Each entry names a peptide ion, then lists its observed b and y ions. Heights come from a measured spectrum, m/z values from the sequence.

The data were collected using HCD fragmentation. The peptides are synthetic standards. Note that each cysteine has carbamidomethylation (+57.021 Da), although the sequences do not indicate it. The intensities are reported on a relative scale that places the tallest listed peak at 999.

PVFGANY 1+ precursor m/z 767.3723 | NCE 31
182.081 20 y1
197.128 999 b2
296.124 290 y2
344.197 390 b3
367.161 60 y3
401.218 360 b4
424.183 40 y4
472.255 380 b5
571.251 230 y5
586.298 150 b6
670.320 30 y6

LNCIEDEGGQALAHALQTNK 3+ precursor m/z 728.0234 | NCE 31
147.113 380 y1
228.134 629 b2
261.156 210 y2
362.203 110 y3
388.165 589 b3
490.262 80 y4
603.346 120 y5
654.855 350 y13++
674.383 130 y6
719.376 320 y14++
776.889 320 y15++
811.442 430 y7
841.411 999 y16++
882.479 440 y8
897.953 280 y17++
977.968 260 y18++
995.563 90 y9
1066.600 250 y10
1308.702 70 y13

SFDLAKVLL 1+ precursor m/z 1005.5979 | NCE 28
235.108 20 b2
350.135 270 b3
463.219 200 b4
472.349 160 y4
534.256 410 b5
543.386 60 y5
656.471 30 y6
662.351 140 b6
761.419 999 b7
771.497 10 y7
874.503 440 b8

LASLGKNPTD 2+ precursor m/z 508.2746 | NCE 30
134.045 50 y1
185.128 749 b2
235.092 40 y2
272.160 380 b3
332.145 280 y3
372.698 40 y7++
385.245 30 b4
391.232 30 b8++
441.756 30 b9++
446.188 170 y4
451.733 40 y9++
574.283 80 y5
631.305 999 y6
684.404 170 b7
744.389 250 y7
831.421 679 y8
902.458 210 y9

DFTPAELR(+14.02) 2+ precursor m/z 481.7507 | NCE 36
189.135 160 y1
263.103 270 b2
300.179 400 y5++
302.219 330 y2
350.703 20 y6++
364.150 40 b3
431.261 130 y3
502.298 370 y4
599.351 999 y5
700.399 160 y6

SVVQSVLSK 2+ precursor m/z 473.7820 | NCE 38
147.113 250 y1
187.108 999 b2
234.145 629 y2
286.176 50 b3
347.229 589 y3
414.235 90 b4
446.297 180 y4
533.329 599 y5
661.388 360 y6
760.456 460 y7

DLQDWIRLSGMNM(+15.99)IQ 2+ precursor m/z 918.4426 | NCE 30
147.076 999 y1
229.118 210 b2
260.160 679 y2
357.177 160 b3
407.196 190 y3
472.204 490 b4
658.283 310 b5
715.348 100 b12++
771.367 230 b6
788.866 420 b13++
927.468 440 b7
1040.552 370 b8
1065.518 440 y9
1127.584 589 b9
1178.602 120 y10
1184.606 280 b10
1315.646 380 b11
1429.689 300 b12
1576.725 250 b13

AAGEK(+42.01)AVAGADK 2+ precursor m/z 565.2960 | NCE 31
143.081 270 b2
147.113 80 y1
200.103 170 b3
262.140 160 y2
329.146 80 b4
333.177 60 y3
390.198 380 y4
401.227 290 y8++
461.235 679 y5
465.748 40 y9++
494.259 190 y10++
499.251 120 b5
529.777 120 y11++
560.304 519 y6
570.288 60 b6
631.341 999 y7
669.357 30 b7
801.446 559 y8
930.489 80 y9
987.511 410 y10
1058.548 20 y11

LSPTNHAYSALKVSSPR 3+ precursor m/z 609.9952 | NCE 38
175.119 110 y1
201.123 150 b2
272.172 90 y2
337.203 110 y6++
359.204 90 y3
393.745 20 y7++
446.236 689 y4
472.780 10 y9++
545.304 999 y5
554.311 20 y10++
589.830 90 y11++
658.359 190 y12++
673.399 480 y6
715.381 90 y13++
721.363 20 b7
765.905 100 y14++
786.483 150 y7
814.431 130 y15++
857.520 110 y8
857.947 30 y16++
944.552 270 y9
1042.495 60 b10
1107.616 380 y10
1178.653 250 y11
1315.712 40 y12